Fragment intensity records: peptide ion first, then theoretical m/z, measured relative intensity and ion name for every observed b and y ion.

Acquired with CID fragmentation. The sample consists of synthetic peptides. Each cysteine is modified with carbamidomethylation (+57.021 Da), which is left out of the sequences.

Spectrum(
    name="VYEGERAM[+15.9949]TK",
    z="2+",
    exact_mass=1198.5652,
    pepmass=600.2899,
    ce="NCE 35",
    mz=[248.160, 263.139, 392.182, 395.196, 403.196, 404.703, 449.203, 466.233, 469.224, 476.713, 527.237, 550.756, 578.246, 622.334, 734.347, 751.377, 805.384, 808.398, 937.441, 952.419, 1053.467, 1100.504],
    intensity=[17, 41, 8, 11, 2, 51, 6, 16, 81, 10, 2, 87, 25, 43, 16, 11, 14, 81, 100, 32, 19, 5],
    assignment=["y2", "b2", "b3", "y3", "b7++", "y7++", "b4", "y4", "y8++", "b8++", "b9++", "y9++", "b5", "y5", "b6", "y6", "b7", "y7", "y8", "b8", "b9", "y9"]
)

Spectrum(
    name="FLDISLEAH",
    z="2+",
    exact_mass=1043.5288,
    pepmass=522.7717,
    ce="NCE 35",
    mz=[227.114, 261.160, 356.156, 376.187, 449.237, 469.241, 489.271, 556.273, 576.303, 669.357, 689.387, 784.384, 818.429, 897.468],
    intensity=[3, 28, 6, 28, 2, 12, 13, 47, 6, 19, 3, 100, 2, 3],
    assignment=["y2", "b2", "y3", "b3", "y8++", "y4", "b4", "y5", "b5", "y6", "b6", "y7", "b7", "y8"]
)

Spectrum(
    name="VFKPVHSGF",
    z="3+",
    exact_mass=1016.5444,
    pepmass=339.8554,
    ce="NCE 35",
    mz=[166.086, 223.108, 247.144, 310.140, 322.164, 354.713, 386.211, 398.229, 426.740, 459.745, 643.320],
    intensity=[9, 1, 6, 2, 3, 2, 27, 1, 16, 100, 13],
    assignment=["y1", "y2", "b2", "y3", "y6++", "b6++", "y7++", "b7++", "b8++", "y8++", "y6"]
)

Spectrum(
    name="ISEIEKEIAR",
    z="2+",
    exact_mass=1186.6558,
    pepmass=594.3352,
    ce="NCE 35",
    mz=[175.119, 201.123, 246.156, 330.166, 359.240, 373.214, 415.219, 429.756, 443.250, 488.283, 494.277, 537.793, 572.293, 616.378, 700.388, 745.420, 829.430, 858.504, 942.514, 987.547, 1013.551, 1074.579],
    intensity=[3, 4, 5, 15, 17, 2, 6, 11, 6, 31, 36, 100, 10, 44, 2, 60, 9, 33, 5, 14, 6, 7],
    assignment=["y1", "b2", "y2", "b3", "y3", "y6++", "b7++", "y7++", "b4", "y4", "y8++", "y9++", "b5", "y5", "b6", "y6", "b7", "y7", "b8", "y8", "b9", "y9"]
)

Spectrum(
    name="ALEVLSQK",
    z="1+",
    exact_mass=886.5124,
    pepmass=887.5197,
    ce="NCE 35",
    mz=[275.171, 314.171, 362.203, 413.239, 475.287, 526.324, 574.356, 613.356, 703.398, 741.414, 816.483],
    intensity=[8, 36, 97, 67, 84, 52, 100, 39, 43, 30, 6],
    assignment=["y2", "b3", "y3", "b4", "y4", "b5", "y5", "b6", "y6", "b7", "y7"]
)

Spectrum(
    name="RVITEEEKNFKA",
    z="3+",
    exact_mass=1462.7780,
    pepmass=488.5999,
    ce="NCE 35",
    mz=[183.113, 185.134, 218.150, 240.134, 256.177, 300.179, 304.182, 364.701, 365.218, 369.261, 429.222, 433.224, 470.309, 479.261, 493.269, 497.746, 548.269, 550.291, 599.351, 604.812, 607.356, 623.825, 654.346, 687.872, 728.394, 736.399, 857.436, 865.441, 985.531],
    intensity=[5, 4, 11, 5, 7, 4, 11, 4, 11, 77, 5, 21, 67, 46, 5, 9, 5, 21, 100, 5, 25, 77, 5, 47, 72, 11, 32, 5, 9],
    assignment=["y3++", "b3++", "y2", "y4++", "b2", "b5++", "y5++", "b6++", "y3", "b3", "b7++", "y7++", "b4", "y4", "b8++", "y8++", "y9++", "b9++", "b5", "y10++", "y5", "b10++", "y11++", "b11++", "b6", "y6", "b7", "y7", "b8"]
)

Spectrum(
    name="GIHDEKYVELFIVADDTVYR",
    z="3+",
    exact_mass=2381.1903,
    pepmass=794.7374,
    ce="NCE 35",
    mz=[338.182, 423.199, 437.251, 469.733, 471.738, 526.275, 536.259, 538.298, 552.241, 592.801, 599.809, 653.325, 656.351, 666.335, 680.336, 720.872, 722.877, 768.352, 770.406, 772.411, 807.930, 839.389, 843.400, 865.443, 915.985, 922.957, 938.458, 942.468, 973.481, 1023.015, 1038.020, 1051.542, 1071.510, 1104.547, 1106.550, 1184.595, 1198.610, 1331.663, 1444.747],
    intensity=[12, 1, 5, 2, 2, 4, 4, 7, 2, 14, 3, 14, 2, 31, 2, 14, 100, 55, 8, 91, 27, 59, 3, 18, 1, 6, 54, 6, 13, 39, 2, 16, 3, 18, 1, 4, 6, 4, 2],
    assignment=["y2", "b4", "y3", "y8++", "b8++", "y9++", "b9++", "y4", "b5", "b10++", "y10++", "y5", "y11++", "b11++", "b6", "y12++", "b12++", "y6", "y13++", "b13++", "b14++", "y7", "b7", "b15++", "y15++", "b16++", "y8", "b8", "b17++", "b18++", "y17++", "y9", "b9", "b19++", "y18++", "b10", "y10", "b11", "b12"]
)

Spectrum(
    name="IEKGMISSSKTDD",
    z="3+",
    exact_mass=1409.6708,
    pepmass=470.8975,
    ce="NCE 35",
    mz=[214.629, 243.134, 249.072, 326.643, 336.691, 350.119, 370.159, 371.229, 380.207, 423.723, 426.701, 428.250, 478.214, 520.732, 531.287, 559.291, 565.246, 581.810, 584.779, 639.324, 649.301, 652.278, 672.375, 739.310, 759.407],
    intensity=[14, 29, 2, 12, 27, 2, 31, 16, 14, 18, 20, 8, 6, 4, 6, 20, 33, 8, 100, 29, 51, 51, 27, 47, 6],
    assignment=["b4++", "b2", "y2", "y6++", "b6++", "y3", "y7++", "b3", "b7++", "b8++", "y8++", "b4", "y4", "y10++", "b10++", "b5", "y5", "b11++", "y11++", "b12++", "y12++", "y6", "b6", "y7", "b7"]
)

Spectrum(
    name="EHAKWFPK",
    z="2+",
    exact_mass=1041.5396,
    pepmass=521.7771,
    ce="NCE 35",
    mz=[244.166, 267.109, 338.146, 391.234, 448.724, 457.256, 466.241, 577.313, 652.320, 705.408, 776.445, 799.389, 896.441],
    intensity=[44, 29, 19, 27, 23, 100, 6, 33, 4, 35, 92, 32, 10],
    assignment=["y2", "b2", "b3", "y3", "b7++", "y7++", "b4", "y4", "b5", "y5", "y6", "b6", "b7"]
)

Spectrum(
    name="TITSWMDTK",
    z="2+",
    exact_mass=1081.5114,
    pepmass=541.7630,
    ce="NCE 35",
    mz=[215.139, 248.160, 316.187, 363.187, 403.219, 434.697, 494.228, 680.307, 720.339, 767.339, 835.365, 868.387],
    intensity=[20, 5, 4, 3, 1, 5, 4, 5, 2, 9, 5, 100],
    assignment=["b2", "y2", "b3", "y3", "b4", "y7++", "y4", "y5", "b6", "y6", "b7", "y7"]
)